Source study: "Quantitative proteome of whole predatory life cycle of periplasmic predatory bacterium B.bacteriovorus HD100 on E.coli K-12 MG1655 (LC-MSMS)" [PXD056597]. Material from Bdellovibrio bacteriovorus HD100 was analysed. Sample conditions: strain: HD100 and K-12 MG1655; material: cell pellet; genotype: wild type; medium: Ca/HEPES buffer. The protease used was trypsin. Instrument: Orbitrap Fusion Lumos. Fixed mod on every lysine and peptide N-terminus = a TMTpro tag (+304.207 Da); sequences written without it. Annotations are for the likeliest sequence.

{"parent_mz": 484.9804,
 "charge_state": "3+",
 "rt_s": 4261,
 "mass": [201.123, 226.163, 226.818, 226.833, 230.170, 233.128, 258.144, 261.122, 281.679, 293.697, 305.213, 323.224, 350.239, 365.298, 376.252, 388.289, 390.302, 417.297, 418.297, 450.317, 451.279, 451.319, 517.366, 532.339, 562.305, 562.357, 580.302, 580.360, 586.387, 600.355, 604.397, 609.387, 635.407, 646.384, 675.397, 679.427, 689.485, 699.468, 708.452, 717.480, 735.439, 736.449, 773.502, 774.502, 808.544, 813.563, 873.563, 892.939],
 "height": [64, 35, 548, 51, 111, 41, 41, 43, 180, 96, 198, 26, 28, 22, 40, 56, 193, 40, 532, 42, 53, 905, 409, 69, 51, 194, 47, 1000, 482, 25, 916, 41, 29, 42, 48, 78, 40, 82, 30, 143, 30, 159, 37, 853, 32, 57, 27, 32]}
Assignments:
| m/z | ion |
|---|---|
| 580.360 | y(2) |
| 604.397 | b(3) |
| 451.319 | y(1) |
| 774.502 | b(5) |
| 418.297 | b(1) |
| 586.387 | b(3)-H2O |
| 517.366 | b(2) |
| 305.213 | intact tag |
| 390.302 | a(1) |
| 281.679 | y(2)-H2O++ |
| 736.449 | y(4) |
| 717.480 | b(4) |
| 699.468 | b(4)-H2O |
| 679.427 | y(3) |
| 201.123 | internal-SL |
| 258.144 | internal-SLG |
| 689.485 | a(4) |
| 226.163 | y(1)++ |
| 873.563 | b(6) |
Interpretation: IVSLGVEK (prob. 99%)
Modifications: only the fixed ones; Chemical formula: C54[13C]14H119N11[15N]4O18; Mass error: -1.0 ppm; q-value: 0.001; Protein match: imidazole glycerol-phosphate synthase (hisF, Q6MME3); Neutral mass: 1451.919 Da; Order taken from the database: none